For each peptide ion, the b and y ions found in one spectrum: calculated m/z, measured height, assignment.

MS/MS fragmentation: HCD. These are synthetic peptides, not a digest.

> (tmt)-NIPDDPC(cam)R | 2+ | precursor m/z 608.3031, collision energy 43
175.119/25% [y1]
335.150/3% [y2]
344.213/50% [b1]
432.202/100% [y3]
457.297/22% [b2]
547.229/4% [y4]
669.377/6% [b4]
759.309/2% [y6]
784.404/12% [b5]

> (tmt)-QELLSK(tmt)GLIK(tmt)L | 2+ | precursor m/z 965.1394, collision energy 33
358.229/23% [b1]
487.271/33% [b2]
489.360/42% [y2]
565.407/3% [y6++]
600.355/32% [b3]
602.444/17% [y3]
608.923/9% [y7++]
664.421/20% [b8++]
665.465/9% [y8++]
713.440/34% [b4]
720.963/23% [b9++]
722.007/22% [y9++]
772.549/33% [y5]
786.529/14% [y10++]
800.472/10% [b5]
899.592/100% [b10++]
1129.807/13% [y6]
1157.729/16% [b6]
1214.751/6% [b7]
1216.839/30% [y7]
1327.835/13% [b8]
1329.923/13% [y8]
1440.919/16% [b9]
1443.007/12% [y9]
1572.050/7% [y10]

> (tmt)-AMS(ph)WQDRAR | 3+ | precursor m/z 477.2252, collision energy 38
175.119/72% [y1]
201.632/100% [y3++]
246.156/27% [y2]
259.146/12% [y4++]
301.207/40% [b1]
323.175/8% [y5++]
402.257/18% [y3]
416.215/32% [y6++]
432.248/39% [b2]
645.343/2% [y5]

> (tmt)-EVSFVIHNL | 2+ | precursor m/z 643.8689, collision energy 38
132.102/1% [y1]
246.145/7% [y2]
359.213/10% [b1]
383.204/28% [y3]
458.281/10% [b2]
496.288/3% [y4]
521.300/11% [b7++]
545.313/21% [b3]
578.322/7% [b8++]
692.382/70% [b4]
791.450/100% [b5]
904.534/55% [b6]

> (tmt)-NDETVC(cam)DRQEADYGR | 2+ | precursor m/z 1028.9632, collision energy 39
175.119/29% [y1]
232.140/6% [y2]
344.213/8% [b1]
395.204/100% [y3]
459.240/34% [b2]
497.739/7% [y8++]
510.231/4% [y4]
581.268/11% [y5]
588.283/15% [b3]
689.330/15% [b4]
710.310/3% [y6]
788.399/12% [b5]
799.847/11% [y13++]
831.865/13% [b12++]
838.369/14% [y7]
948.429/5% [b6]
994.470/9% [y8]
1063.456/17% [b7]
1476.659/3% [b10]
1662.723/9% [b12]

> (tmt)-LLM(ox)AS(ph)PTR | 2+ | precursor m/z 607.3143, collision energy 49
175.119/100% [y1]
276.167/5% [y2]
343.254/85% [b1]
373.219/40% [y3]
456.338/58% [b2]
603.374/4% [b3]